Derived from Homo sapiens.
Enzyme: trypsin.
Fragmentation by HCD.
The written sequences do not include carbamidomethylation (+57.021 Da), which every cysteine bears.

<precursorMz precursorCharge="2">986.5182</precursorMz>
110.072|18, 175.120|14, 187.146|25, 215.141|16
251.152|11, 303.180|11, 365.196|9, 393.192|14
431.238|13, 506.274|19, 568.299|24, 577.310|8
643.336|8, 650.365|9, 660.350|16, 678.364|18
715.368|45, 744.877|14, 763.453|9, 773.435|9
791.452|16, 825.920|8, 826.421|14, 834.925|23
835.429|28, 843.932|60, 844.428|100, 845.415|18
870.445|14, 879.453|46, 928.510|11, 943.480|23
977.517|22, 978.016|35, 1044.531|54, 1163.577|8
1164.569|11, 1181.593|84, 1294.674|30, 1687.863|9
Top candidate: TIAPTGHLHTVEFHQQR (prob. 99%)
Modified residues: none
Formula: C87H134N28O25
Calculated monoisotopic mass: 1971.0075 Da
Error: +7.3 ppm
Bonds covered: 12 of 16
Source protein: tRNA (adenine(58)-N(1))-methyltransferase catalytic subunit TRMT61A (TRMT61A, Q96FX7)
Observed mass: 1971.022 Da
What each peak is:
ion	m/z
Imm-H	110.07
y1+	175.12
a2+	187.15
b2+	215.14
internal HL	251.15
y2+	303.18
internal PTGH	393.19
y3+	431.24
b10-H2O++	506.27
y4+	568.30
internal PTGHLH	643.34
a7+	650.37
b7-H2O+	660.35
b7+	678.36
y5+	715.37
y12++	744.88
a8+	763.45
b8-H2O+	773.44
b8+	791.45
b15-H2O++	826.42
y14-H2O++	834.93
b15++	835.43
y14++	843.93
y14++ M+1	844.43
y15-H2O++	870.45
y15++	879.45
b9+	928.51
y7+	943.48
p-H2O++	977.52
p-NH3++	978.02
y8+	1044.53
y9-H2O+	1163.58
y9-NH3+	1164.57
y9+	1181.59
y10+	1294.67